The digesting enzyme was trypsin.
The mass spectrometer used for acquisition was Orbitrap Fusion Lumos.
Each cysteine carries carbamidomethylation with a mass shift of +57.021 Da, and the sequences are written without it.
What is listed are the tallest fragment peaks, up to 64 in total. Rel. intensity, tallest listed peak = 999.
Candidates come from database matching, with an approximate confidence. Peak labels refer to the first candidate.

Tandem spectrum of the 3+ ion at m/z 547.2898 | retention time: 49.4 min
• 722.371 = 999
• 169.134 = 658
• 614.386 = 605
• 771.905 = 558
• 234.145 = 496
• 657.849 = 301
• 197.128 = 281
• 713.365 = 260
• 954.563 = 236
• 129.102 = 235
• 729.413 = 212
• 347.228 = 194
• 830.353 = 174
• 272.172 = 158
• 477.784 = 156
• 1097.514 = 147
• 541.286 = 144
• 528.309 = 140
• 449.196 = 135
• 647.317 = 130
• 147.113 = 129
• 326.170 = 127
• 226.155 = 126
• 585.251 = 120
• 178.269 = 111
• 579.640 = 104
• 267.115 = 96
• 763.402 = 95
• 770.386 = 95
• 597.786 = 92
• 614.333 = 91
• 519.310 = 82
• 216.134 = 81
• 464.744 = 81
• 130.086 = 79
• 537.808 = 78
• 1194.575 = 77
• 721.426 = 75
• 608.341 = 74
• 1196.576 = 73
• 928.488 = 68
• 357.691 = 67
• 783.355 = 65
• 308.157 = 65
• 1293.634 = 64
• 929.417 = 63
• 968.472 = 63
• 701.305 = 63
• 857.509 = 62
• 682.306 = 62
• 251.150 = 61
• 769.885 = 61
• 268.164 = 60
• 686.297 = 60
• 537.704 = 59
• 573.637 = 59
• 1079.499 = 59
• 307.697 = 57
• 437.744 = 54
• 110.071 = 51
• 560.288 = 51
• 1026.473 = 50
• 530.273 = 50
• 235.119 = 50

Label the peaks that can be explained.
m/z 147.113: y1
m/z 234.145: y2
m/z 347.228: y3
m/z 614.386: y6
m/z 307.697: y6++
m/z 729.413: y7
m/z 857.509: y8
m/z 954.563: y9
m/z 477.784: y9++
m/z 528.309: y10++
m/z 614.333: y12++
m/z 657.849: y13++
m/z 722.371: y14++
m/z 771.905: y15++
m/z 197.128: b2
m/z 326.170: b3
m/z 585.251: b6
m/z 686.297: b7
m/z 783.355: b8
m/z 1026.473: b10
m/z 597.786: b12++
m/z 1293.634: b13
m/z 647.317: b13++
m/z 129.102: y1-H2O
m/z 130.086: y1-NH3
m/z 216.134: y2-H2O
m/z 713.365: y14-H2O++
m/z 308.157: b3-H2O
m/z 169.134: a2
m/z 541.286: precursor-H2O+++
m/z 226.155: int(PK)
m/z 268.164: int(PAV)
m/z 608.341: int(PKDPAV)

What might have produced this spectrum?
PVESGDTPKDPAVISK (0.99)

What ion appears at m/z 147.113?
The peak at m/z 147.113 is y1: the last residue (K), charge 1+.

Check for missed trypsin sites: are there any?
missed=1; after K9.